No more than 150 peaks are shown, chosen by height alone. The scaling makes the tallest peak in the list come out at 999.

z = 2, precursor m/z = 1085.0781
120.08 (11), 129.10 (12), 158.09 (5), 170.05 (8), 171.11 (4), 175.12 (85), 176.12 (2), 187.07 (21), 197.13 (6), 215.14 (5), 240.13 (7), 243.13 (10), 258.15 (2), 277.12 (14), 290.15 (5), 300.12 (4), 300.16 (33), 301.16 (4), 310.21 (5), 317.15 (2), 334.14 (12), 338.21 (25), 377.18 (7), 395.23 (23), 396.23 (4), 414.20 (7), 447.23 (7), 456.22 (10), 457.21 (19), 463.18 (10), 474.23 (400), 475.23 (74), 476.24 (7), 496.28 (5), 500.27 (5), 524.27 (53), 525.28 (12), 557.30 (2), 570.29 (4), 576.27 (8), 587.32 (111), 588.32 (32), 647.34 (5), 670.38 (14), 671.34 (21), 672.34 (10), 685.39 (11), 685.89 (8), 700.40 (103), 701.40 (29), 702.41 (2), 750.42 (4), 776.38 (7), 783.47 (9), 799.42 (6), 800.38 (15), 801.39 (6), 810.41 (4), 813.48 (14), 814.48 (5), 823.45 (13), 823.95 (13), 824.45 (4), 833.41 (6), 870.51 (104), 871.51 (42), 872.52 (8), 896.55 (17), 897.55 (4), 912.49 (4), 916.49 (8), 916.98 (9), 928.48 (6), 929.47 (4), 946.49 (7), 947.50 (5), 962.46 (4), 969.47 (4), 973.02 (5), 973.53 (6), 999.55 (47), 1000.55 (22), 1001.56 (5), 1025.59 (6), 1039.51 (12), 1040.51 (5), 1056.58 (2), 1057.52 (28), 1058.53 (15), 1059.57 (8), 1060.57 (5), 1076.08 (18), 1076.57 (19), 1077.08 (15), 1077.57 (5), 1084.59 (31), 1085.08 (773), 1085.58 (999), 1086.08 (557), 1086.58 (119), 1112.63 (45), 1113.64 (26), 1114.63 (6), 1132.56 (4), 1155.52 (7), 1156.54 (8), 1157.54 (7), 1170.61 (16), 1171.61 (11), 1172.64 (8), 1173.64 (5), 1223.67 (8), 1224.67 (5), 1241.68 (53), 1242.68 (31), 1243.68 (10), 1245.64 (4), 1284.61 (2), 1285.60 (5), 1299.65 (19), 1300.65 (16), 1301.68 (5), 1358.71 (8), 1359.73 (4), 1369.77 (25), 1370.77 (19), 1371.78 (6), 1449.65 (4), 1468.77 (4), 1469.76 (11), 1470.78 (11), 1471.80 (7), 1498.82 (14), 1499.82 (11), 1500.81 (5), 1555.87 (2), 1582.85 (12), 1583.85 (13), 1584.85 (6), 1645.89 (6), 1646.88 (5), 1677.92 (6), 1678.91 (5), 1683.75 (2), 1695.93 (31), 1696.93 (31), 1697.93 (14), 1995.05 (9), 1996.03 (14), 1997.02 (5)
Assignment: [-17.0265]-QLLGEFEKELEGILLPSDR (prob. 99%)
Share of listed intensity explained: 94%
Bonds covered: 17 of 18
Protein match: Protein OS-9 (OS9, Q13438)
Organism: Homo sapiens
Observed mass: 2168.142 Da
Stretches of unproven order: Q1-L2
Fragment ions: 175.12 [y1], 290.15 [y2], 377.18 [y3], 474.23 [y4], 587.32 [y5], 700.40 [y6], 813.48 [y7], 870.51 [y8], 999.55 [y9], 500.27 [y9++], 1112.63 [y10], 1241.68 [y11], 1369.77 [y12], 685.39 [y12++], 1498.82 [y13], 1645.89 [y14], 823.45 [y14++], 973.02 [y17++], 338.21 [b3], 395.23 [b4], 524.27 [b5], 671.34 [b6], 800.38 [b7], 928.48 [b8], 1057.52 [b9], 1170.61 [b10], 1299.65 [b11], 1469.76 [b13], 1582.85 [b14], 1695.93 [b15], 1995.05 [b18], 158.09 [y1-NH3], 456.22 [y4-H2O], 457.21 [y4-NH3], 570.29 [y5-NH3], 1223.67 [y11-H2O], 1039.51 [b9-H2O], 1677.92 [b15-H2O], 197.13 [a2], 310.21 [a3], 496.28 [a5], 1076.08 [parent-H2O++], 1085.08 [parent++], 171.11 [internal LG], 187.07 [internal GE], 215.14 [internal EL-CO], 240.13 [internal EK-H2O], 243.13 [internal EL], 258.15 [internal EK], 277.12 [internal EF], 300.12 [internal PSD], 300.16 [internal LGE], 334.14 [internal GEF], 447.23 [internal LGEF], 463.18 [internal GEFE], 120.08 [immonium F], 176.12 [y1 isotope], 301.16 [internal LGE isotope], 396.23 [b4 isotope], 475.23 [y4 isotope], 476.24 [y4 2nd isotope], 525.28 [b5 isotope], 588.32 [y5 isotope], 672.34 [b6 isotope], 685.89 [y12++ isotope], 701.40 [y6 isotope], 702.41 [y6 2nd isotope], 801.39 [b7 isotope], 814.48 [y7 isotope], 823.95 [y14++ isotope], 824.45 [y14++ 2nd isotope], 871.51 [y8 isotope], 872.52 [y8 2nd isotope], 973.53 [y17++ isotope], 1000.55 [y9 isotope], 1001.56 [y9 2nd isotope], 1040.51 [b9-H2O isotope], 1058.53 [b9 isotope], 1076.57 [parent-H2O++ isotope], 1077.08 [parent-H2O++ 2nd isotope], 1085.58 [parent++ isotope], 1086.08 [parent++ 2nd isotope], 1086.58 [parent++ 3rd isotope], 1113.64 [y10 isotope], 1114.63 [y10 2nd isotope], 1171.61 [b10 isotope], 1224.67 [y11-H2O isotope], 1242.68 [y11 isotope], 1243.68 [y11 2nd isotope], 1300.65 [b11 isotope], 1370.77 [y12 isotope], 1371.78 [y12 2nd isotope], 1470.78 [b13 isotope], 1471.80 [b13 2nd isotope], 1499.82 [y13 isotope], 1500.81 [y13 2nd isotope], 1583.85 [b14 isotope], 1584.85 [b14 2nd isotope], 1646.88 [y14 isotope], 1678.91 [b15-H2O isotope], 1696.93 [b15 isotope], 1697.93 [b15 2nd isotope], 1996.03 [b18 isotope], 1997.02 [b18 2nd isotope]

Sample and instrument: The sample under study is from Homo sapiens. The peptides result from digestion with trypsin. Fragmentation technique: HCD.